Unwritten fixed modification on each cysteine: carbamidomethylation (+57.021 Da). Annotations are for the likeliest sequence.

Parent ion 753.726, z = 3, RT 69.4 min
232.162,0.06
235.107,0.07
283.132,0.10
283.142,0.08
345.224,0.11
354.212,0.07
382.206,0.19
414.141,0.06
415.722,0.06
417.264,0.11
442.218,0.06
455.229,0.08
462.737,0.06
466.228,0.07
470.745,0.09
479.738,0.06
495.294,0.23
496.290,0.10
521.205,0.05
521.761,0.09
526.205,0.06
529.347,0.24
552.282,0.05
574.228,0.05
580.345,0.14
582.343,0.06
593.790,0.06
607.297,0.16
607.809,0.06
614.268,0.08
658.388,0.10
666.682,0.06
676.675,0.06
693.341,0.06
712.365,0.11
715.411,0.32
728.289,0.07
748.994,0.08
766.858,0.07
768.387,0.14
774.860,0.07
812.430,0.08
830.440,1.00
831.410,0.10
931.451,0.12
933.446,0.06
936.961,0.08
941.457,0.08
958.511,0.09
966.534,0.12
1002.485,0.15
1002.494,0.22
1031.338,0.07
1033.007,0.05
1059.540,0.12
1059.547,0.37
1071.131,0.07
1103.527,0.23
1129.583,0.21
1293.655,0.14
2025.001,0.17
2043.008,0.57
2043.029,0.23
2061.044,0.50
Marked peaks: 235.107 int YA, 283.142 int PGQ, 345.224 y3, 382.206 int VPGQ, 415.722 y8²⁺, 470.745 y9-H2O²⁺, 495.294 int PGQVL, 521.761 y10-NH3²⁺, 529.347 y5, 580.345 b6, 658.388 y6, 715.411 y7, 774.860 y15-H2O²⁺, 812.430 y8-H2O, 830.440 y8, 831.410 y16-H2O²⁺, 941.457 y9-NH3, 958.511 y9, 966.534 b10, 1059.540 y10, 1129.583 b11, 1293.655 y12, 2043.008 y20-H2O, 2061.044 y20
Call: VVPGQVLSEGYATQN[Deamidated]GELALGR (firm, 99%)
PTMs: deamidation on N15
Backbone bonds with an ion: 11 of 21
Protein match: DNA-directed RNA polymerase subunit beta (rpoB, A5FIJ3)

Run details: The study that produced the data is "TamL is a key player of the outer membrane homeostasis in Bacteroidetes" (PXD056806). Species of origin: Flavobacterium johnsoniae. The sample: medium: CYE medium. Proteins were digested with trypsin. The experiment used timsTOF Pro as its mass spectrometer.